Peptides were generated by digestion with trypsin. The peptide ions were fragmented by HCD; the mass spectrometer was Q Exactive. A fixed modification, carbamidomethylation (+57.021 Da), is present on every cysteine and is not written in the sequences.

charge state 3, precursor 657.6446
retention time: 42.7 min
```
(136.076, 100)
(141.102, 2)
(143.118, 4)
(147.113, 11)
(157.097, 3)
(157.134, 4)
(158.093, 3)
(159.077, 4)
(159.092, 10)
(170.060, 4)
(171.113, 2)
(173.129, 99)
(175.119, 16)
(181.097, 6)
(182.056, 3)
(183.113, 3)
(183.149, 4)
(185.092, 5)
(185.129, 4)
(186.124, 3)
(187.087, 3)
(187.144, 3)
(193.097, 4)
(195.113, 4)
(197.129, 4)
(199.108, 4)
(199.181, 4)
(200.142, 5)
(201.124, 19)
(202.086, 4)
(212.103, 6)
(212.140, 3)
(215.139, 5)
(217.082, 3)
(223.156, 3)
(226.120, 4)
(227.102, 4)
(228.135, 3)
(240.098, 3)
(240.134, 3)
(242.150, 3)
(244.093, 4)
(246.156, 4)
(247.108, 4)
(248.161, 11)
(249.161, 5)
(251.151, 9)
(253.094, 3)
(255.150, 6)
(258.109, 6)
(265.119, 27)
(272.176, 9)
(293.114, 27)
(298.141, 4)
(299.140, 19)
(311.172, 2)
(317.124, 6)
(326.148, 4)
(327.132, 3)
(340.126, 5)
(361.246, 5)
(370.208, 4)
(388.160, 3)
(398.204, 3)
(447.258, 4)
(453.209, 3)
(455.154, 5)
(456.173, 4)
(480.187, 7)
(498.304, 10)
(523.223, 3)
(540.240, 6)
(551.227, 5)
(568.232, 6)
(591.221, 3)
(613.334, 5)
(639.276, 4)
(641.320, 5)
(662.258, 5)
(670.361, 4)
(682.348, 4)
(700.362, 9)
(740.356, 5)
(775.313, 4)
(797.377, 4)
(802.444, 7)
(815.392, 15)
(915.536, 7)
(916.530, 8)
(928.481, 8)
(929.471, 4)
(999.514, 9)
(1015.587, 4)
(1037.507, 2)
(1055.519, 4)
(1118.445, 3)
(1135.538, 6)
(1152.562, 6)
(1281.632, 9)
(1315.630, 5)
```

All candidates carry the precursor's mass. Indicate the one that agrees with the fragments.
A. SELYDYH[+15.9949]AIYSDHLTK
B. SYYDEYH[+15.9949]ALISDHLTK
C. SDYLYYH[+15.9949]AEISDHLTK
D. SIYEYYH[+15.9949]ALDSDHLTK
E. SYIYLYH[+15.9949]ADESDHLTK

D
b and y ions that find a matching peak: 8 for A, 6 for B, 6 for C, 12 for D and 6 for E.

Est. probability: 90%
Fragment annotation: 136.076 [Y immonium], 147.113 [y_1], 157.134 [int AL-CO], 173.129 [a_2], 183.113 [b_2-H2O], 185.129 [int AL], 187.144 [int LT-CO], 197.129 [int LT-H2O], 201.124 [b_2], 215.139 [int LT], 223.156 [int HL-CO], 248.161 [y_2], 251.151 [int HL], 253.094 [int DH], 265.119 [int YE-CO], 293.114 [int YE], 299.140 [int YY-CO], 317.124 [int YH[+15.9949]], 327.132 [int YY], 340.126 [int SDH], 361.246 [y_3], 388.160 [int YH[+15.9949]A], 453.209 [int H[+15.9949]ALD], 455.154 [int DSDH], 480.187 [int YYH[+15.9949]], 498.304 [y_4], 551.227 [int YYH[+15.9949]A], 613.334 [y_5], 682.348 [y_6-H2O], 700.362 [y_6], 797.377 [y_7-H2O], 815.392 [y_7], 928.481 [y_8], 999.514 [y_9], 1135.538 [y_10-NH3], 1152.562 [y_10], 1315.630 [y_11]